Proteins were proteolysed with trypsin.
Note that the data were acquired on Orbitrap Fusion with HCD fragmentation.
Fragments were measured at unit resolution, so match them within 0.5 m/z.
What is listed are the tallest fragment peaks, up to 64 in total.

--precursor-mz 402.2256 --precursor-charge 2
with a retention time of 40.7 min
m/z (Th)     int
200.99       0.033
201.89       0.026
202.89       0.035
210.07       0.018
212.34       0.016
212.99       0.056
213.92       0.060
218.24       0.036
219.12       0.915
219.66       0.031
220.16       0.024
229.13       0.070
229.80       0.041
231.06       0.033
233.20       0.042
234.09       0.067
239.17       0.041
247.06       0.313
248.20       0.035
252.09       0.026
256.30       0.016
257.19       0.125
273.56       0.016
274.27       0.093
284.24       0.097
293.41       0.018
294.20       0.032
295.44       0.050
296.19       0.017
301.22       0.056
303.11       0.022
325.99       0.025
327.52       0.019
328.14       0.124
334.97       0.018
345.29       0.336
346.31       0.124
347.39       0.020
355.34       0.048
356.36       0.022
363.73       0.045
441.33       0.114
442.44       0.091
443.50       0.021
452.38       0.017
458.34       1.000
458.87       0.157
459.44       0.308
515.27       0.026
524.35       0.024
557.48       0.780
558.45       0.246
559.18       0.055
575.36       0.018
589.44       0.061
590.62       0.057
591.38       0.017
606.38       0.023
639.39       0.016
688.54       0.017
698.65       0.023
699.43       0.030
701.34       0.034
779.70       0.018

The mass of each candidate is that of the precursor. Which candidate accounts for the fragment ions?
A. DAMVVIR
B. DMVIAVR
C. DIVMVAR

(B)
Series b and y, matched ions: 1 for A, 9 for B and 7 for C.

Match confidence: 99%
Peak labels: 219.12 = a2, 229.13 = b2-H2O, 247.06 = b2, 257.19 = y2-NH3, 274.27 = y2, 328.14 = b3-H2O, 345.29 = y3, 441.33 = b4-H2O or y4-NH3, 458.34 = y4, 557.48 = y5, 558.45 = y5 13C